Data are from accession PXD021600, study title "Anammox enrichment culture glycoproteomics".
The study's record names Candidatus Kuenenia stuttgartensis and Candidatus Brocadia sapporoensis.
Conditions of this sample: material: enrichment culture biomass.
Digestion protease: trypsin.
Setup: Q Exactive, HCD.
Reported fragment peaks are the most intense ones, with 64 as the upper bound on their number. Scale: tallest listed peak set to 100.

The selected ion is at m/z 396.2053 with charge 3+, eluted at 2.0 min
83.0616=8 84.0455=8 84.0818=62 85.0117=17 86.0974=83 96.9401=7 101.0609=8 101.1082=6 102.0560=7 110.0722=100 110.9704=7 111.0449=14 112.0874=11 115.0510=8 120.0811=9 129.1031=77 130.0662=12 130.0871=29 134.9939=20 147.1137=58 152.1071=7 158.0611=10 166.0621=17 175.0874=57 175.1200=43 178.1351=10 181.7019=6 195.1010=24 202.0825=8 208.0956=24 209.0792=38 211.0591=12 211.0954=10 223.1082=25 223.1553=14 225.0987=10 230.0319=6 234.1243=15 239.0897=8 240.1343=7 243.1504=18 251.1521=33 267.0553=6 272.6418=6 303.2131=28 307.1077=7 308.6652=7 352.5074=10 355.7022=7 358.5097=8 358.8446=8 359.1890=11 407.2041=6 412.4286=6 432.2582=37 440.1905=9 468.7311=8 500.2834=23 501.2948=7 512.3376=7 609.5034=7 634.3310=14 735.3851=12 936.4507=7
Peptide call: LHSNTW(ox)EKR
Assignment confidence: highly likely, 90%
Other contenders: none in contention
Modified residues: oxidation on W6
Chemical formula: C51H79N17O16
Precursor error: +4.2 ppm
Explained intensity: 43%
Bonds covered: 7 of 8
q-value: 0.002
Precursor neutral mass: 1185.594 Da
Peaks accounted for: 175.1200 y1, 303.2131 y2, 432.2582 y3, 634.3310 y4, 735.3851 y5, 936.4507 y7, 468.7311 y7 2+, 358.5097 y8 3+, 251.1521 b2, 308.6652 y4-H2O 2+, 359.1890 y5-H2O 2+, 223.1553 a2, 440.1905 int. HSNT, 84.0455 imm. E-H2O, 84.0818 imm. K-NH3, 86.0974 imm. L/I, 101.1082 imm. K, 102.0560 imm. E, 110.0722 imm. H, 112.0874 imm. R-NH3, 358.8446 y8 3+ 13C